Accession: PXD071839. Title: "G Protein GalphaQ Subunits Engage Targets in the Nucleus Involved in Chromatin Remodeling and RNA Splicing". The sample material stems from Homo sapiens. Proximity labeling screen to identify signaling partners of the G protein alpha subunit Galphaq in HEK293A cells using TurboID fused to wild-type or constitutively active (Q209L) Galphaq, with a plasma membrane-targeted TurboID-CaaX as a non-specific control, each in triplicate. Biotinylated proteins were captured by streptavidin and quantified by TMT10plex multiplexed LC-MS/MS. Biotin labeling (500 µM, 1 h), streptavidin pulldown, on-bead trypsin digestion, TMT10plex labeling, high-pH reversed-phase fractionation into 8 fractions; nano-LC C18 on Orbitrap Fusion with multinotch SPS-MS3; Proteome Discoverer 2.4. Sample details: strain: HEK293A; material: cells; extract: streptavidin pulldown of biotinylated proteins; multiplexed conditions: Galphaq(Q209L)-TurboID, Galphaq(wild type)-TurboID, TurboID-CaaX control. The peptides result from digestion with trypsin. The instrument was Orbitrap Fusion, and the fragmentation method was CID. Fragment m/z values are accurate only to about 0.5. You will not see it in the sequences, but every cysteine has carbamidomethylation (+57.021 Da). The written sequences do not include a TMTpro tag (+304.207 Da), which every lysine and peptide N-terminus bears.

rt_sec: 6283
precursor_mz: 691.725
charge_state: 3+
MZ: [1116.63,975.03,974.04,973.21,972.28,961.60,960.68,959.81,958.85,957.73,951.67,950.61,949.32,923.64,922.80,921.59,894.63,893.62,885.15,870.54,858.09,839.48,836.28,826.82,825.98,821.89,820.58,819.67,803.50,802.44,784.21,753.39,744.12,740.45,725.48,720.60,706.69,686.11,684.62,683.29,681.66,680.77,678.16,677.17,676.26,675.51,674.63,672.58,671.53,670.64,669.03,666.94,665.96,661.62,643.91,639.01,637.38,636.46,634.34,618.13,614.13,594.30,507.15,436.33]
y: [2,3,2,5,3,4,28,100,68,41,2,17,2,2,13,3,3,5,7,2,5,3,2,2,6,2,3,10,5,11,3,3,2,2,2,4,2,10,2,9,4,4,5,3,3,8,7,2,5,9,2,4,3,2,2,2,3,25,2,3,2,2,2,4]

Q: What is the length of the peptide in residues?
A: Its length is 13 residues.

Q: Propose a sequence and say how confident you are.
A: MASMNKPAFQAIR (confidence 99%)

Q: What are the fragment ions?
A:
ion	m/z
b1	436.33
b3	594.30
y8^2+	618.13
b6^2+	636.46
prec-18^3+	686.11
b8^2+	720.60
b4	725.48
y10^2+	740.45
y7	802.44
y7 13C	803.50
y12^2+	819.67
b5	839.48
b10^2+	858.09
b11^2+	893.62

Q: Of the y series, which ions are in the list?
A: y7, y8, y10 and y12.

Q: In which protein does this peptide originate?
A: Activating signal cointegrator 1 complex subunit 3 (ASCC3, Q8N3C0), residues 1538 to 1550.

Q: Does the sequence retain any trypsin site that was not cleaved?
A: There are none.

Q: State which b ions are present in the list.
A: b1, b3, b4, b5, b6, b8, b10 and b11.